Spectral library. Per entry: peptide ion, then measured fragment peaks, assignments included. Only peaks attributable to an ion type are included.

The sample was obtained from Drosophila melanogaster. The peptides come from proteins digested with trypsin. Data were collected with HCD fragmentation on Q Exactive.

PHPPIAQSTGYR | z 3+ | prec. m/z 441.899
101.0712 40 immonium Q
110.0713 20 immonium H
131.0814 6 TG-CO internal
136.0757 42 immonium Y
158.0923 13 y1-NH3
159.0760 8 TG internal
167.1176 7 PP-CO internal
175.1188 39 y1
183.1483 13 PI-CO internal
189.0865 5 ST internal
195.1120 9 PP internal
200.1029 12 AQ internal
207.1235 14 a2
211.1440 7 PI internal
215.1154 8 b4++
235.1188 81 b2
282.1807 7 PIA internal
307.1767 7 b6++
308.1963 53 PPI internal
321.1536 11 y2-NH3
332.1704 17 b3
338.1826 5 y2
347.1690 13 y6-H2O++
378.1743 9 y3-NH3
379.2328 53 PPIA internal
395.2033 50 y3
429.2229 42 b4
479.2311 7 y4-NH3
496.2509 49 y4
507.2948 10 PPIAQ internal
536.2816 6 y10-H2O++
542.3107 39 b5
545.2847 5 y10++
565.2733 6 y5-H2O
583.2824 100 y5
613.3459 25 b6
693.3277 9 y6-H2O
694.3145 35 y6-NH3
711.3390 27 y6
741.3979 5 b7
765.3585 9 y7-NH3
782.3771 20 y7
Chance of being right: 0.99

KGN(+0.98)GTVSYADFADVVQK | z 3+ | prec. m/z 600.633
120.0809 94 immonium F
129.1023 35 y1-H2O
130.0867 13 y1-NH3
136.0756 100 immonium Y
147.1127 18 y1
257.1621 8 y2-H2O
258.1436 12 y2-NH3
275.1716 9 y2
374.2387 11 y3
588.3373 11 y5
627.3087 15 b7-H2O
645.3199 15 b7
659.3712 14 y6
808.3748 10 b8
921.4665 8 y8
994.4467 9 b10
Chance of being right: 0.85

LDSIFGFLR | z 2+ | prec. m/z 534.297
120.0807 38 immonium F
158.0922 7 y1-NH3
175.1186 34 y1
201.1230 36 a2
203.0660 5 DS internal
205.0968 5 FG internal
229.1174 41 b2
233.1646 6 IF-CO internal
261.1588 4 IF internal
271.1751 8 y2-NH3
288.2017 5 y2
298.1390 33 b3-H2O
316.1495 22 b3
352.1638 8 FGF internal
411.2238 4 b4-H2O
435.2705 5 y3
475.2652 4 y4-NH3
492.2919 41 y4
622.3361 5 y5-NH3
639.3598 100 y5
752.4447 14 y6
839.4759 50 y7
936.4865 4 y8-H2O
954.5023 29 y8
Chance of being right: 0.99

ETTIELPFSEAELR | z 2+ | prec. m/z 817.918
102.0553 5 a1
120.0809 8 immonium F
158.0927 3 y1-NH3
175.1190 11 y1
187.1440 14 TI-CO internal
197.1283 4 TI-H2O internal
203.1024 4 a2
213.0867 10 b2-H2O
215.1389 13 TI internal
217.1335 3 PF-CO internal
231.0968 4 b2
243.1335 11 IE internal
245.1280 2 PF internal
288.2029 12 y2
314.1342 30 b3-H2O
326.1700 5 TIE-H2O internal
332.1443 8 b3
344.1812 10 TIE internal
427.2181 16 b4-H2O
445.2298 5 b4
461.2000 2 PFSE internal
474.7420 4 y8++
488.2819 8 y4
556.2606 7 b5-H2O
574.2729 4 b5
617.3256 2 y5
661.2805 3 PFSEAE internal
704.3565 6 y6
851.4247 6 y7
930.4654 3 y8-H2O
931.4580 4 y8-NH3
948.4776 100 y8
1061.5613 25 y9
1172.5923 4 y10-H2O
1190.6045 27 y10
1303.6862 6 y11
1404.7347 2 y12
Chance of being right: 0.99

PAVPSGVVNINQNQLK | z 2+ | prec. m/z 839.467
101.0712 5 immonium Q
129.1022 8 y1-H2O
130.0862 3 y1-NH3
141.1021 21 a2
147.1127 6 y1
157.0969 3 GV internal
169.0970 100 b2
185.0919 6 PS internal
197.1278 2 VP internal
224.1029 3 PSG-H2O internal
228.1342 3 NI internal
240.1703 3 a3
242.1132 8 PSG internal
243.1086 6 NQ internal
260.1965 4 y2
268.1651 24 b3
313.1864 15 VVN internal
341.1815 17 VPSG internal
365.2177 2 b4
371.2296 2 y3-NH3
440.2500 8 PSGVV internal
485.2096 2 NQNQ internal
502.2999 4 y4
509.2720 3 b6
554.2945 3 PSGVVN internal
608.3378 3 b7
630.3602 3 y5
705.8884 12 y13++
727.3732 3 y6-NH3
744.3989 17 y6
857.4836 6 y7
954.5047 3 y8-NH3
971.5264 15 y8
1070.5956 15 y9
1169.6676 2 y10
1226.6805 5 y11
1313.7191 5 y12
1393.7465 5 y13-NH3
1410.7699 30 y13
Chance of being right: 0.99